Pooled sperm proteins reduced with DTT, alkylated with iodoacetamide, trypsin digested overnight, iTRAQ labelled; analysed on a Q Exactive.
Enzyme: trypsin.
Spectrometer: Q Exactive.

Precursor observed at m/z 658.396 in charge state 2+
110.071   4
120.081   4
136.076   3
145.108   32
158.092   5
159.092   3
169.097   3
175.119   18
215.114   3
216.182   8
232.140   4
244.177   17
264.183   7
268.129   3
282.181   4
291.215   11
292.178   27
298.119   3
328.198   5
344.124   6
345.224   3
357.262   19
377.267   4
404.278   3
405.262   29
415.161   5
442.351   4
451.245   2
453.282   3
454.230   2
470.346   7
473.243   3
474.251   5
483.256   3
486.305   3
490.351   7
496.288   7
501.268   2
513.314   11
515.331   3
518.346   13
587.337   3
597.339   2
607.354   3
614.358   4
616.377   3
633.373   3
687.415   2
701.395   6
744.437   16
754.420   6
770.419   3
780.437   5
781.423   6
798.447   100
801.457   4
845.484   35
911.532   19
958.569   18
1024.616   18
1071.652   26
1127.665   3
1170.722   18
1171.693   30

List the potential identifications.
(itraq4)-FLLPSTPALGR
Match confidence: 0.99

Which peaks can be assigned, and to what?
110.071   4 ?
120.081   4 imm. F
136.076   3 ?
145.108   32 whole tag
158.092   5 y1-NH3
159.092   3 ?
169.097   3 PA internal
175.119   18 y1
215.114   3 y2-NH3
216.182   8 ?
232.140   4 y2
244.177   17 ?
264.183   7 a1
268.129   3 ?
282.181   4 PAL internal
291.215   11 ?
292.178   27 b1
298.119   3 ?
328.198   5 y3-NH3
344.124   6 ?
345.224   3 y3
357.262   19 ?
377.267   4 a2
404.278   3 ?
405.262   29 b2
415.161   5 ?
442.351   4 ?
451.245   2 ?
453.282   3 ?
454.230   2 PSTPA internal
470.346   7 ?
473.243   3 ?
474.251   5 ?
483.256   3 ?
486.305   3 ?
490.351   7 a3
496.288   7 y5-NH3
501.268   2 ?
513.314   11 y5
515.331   3 ?
518.346   13 b3
587.337   3 ?
597.339   2 y6-NH3
607.354   3 ?
614.358   4 y6
616.377   3 ?
633.373   3 ?
687.415   2 ?
701.395   6 y7
744.437   16 ?
754.420   6 ?
770.419   3 ?
780.437   5 y8-H2O
781.423   6 y8-NH3
798.447   100 y8
801.457   4 ?
845.484   35 ?
911.532   19 y9
958.569   18 ?
1024.616   18 y10
1071.652   26 ?
1127.665   3 ?
1170.722   18 ?
1171.693   30 ?

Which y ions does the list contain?
y1, y2, y3, y5, y6, y7, y8, y9 and y10.

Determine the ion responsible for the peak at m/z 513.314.
m/z 513.314 = y5; the last 5 residues (PALGR), charge 1+.